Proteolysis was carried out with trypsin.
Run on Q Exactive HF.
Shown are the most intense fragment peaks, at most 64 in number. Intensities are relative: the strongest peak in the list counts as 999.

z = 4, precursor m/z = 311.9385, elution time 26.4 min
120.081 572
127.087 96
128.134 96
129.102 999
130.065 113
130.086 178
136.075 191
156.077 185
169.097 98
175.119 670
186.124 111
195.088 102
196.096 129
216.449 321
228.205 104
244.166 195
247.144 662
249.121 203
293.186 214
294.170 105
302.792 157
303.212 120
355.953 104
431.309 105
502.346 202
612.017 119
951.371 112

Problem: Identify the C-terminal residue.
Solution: It is arginine (R).

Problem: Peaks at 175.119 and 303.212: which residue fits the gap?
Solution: Observed 128.093, residue mass 128.095, matched to lysine (K).

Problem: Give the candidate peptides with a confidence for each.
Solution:
1) KGISEEVAKKR (0.99)

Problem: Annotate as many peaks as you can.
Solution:
b2-NH3 169.10
y1 175.12
b2 186.12
y2 303.21
y3 431.31
y4 502.35

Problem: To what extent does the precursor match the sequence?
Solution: We calculate m/z 311.9385, so the error is 0.0 ppm.

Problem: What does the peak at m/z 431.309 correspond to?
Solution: It is y3 at m/z 431.309: the last 3 residues (KKR), charge 1+.

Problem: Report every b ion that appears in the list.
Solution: b2.

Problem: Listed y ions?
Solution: y1, y2, y3 and y4.